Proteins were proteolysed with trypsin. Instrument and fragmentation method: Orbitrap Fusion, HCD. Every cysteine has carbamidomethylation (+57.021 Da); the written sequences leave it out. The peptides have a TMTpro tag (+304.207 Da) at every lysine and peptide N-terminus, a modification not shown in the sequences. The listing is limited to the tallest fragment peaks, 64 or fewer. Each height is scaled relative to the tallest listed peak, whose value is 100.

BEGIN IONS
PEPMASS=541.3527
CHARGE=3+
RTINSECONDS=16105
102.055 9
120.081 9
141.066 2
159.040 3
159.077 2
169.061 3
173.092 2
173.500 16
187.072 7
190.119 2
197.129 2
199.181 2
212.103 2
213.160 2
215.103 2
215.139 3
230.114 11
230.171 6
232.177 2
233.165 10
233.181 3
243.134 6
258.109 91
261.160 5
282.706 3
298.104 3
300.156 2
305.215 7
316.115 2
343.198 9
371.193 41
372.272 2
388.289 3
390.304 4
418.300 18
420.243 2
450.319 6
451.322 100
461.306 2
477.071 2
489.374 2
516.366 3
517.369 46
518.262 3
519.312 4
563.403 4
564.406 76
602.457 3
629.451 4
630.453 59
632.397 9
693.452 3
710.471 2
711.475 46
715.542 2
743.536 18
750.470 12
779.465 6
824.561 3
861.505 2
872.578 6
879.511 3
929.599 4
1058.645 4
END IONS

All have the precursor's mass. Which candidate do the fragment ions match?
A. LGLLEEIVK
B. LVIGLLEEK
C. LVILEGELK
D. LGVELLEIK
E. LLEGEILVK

C
b and y ions that find a matching peak: 2 for A, 4 for B, 13 for C, 7 for D and 2 for E.

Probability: 99%
Fragment assignments: 451.322 is y1, 564.406 is y2, 630.453 is b3, 517.369 is b2, 743.536 is b4, 418.300 is b1, 750.470 is y4, 102.055 is imm. E, 305.215 is whole tag, 187.072 is int(EG), 243.134 is int(LE), 872.578 is b5, 390.304 is a1, 1058.645 is b7, 929.599 is b6, 169.061 is int(EG-H2O), 602.457 is a3, 282.706 is y2(2+), 693.452 is y3, 879.511 is y5, 298.104 is int(EGE-H2O), 215.139 is int(LE-CO), 300.156 is int(LEG), 861.505 is y5-H2O, 159.077 is int(EG-CO), 213.160 is int(VI), 316.115 is int(EGE), 489.374 is a2, 715.542 is a4